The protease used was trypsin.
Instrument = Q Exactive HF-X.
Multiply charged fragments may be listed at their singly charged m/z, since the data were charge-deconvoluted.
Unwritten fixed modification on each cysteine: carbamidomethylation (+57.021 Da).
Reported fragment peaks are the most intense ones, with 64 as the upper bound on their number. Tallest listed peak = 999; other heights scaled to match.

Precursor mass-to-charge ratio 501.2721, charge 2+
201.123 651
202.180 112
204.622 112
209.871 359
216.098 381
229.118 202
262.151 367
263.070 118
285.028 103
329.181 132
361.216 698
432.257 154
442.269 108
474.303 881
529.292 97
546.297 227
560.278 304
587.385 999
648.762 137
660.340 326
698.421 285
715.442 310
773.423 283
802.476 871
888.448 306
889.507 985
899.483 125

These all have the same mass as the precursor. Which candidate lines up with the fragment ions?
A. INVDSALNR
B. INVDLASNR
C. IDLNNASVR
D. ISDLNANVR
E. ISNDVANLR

C: IDLNNASVR.

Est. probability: 99%
Ion assignments:
201.12 → a2
229.12 → b2
361.22 → y3
432.26 → y4
546.30 → y5
660.34 → y6
773.42 → y7
888.45 → y8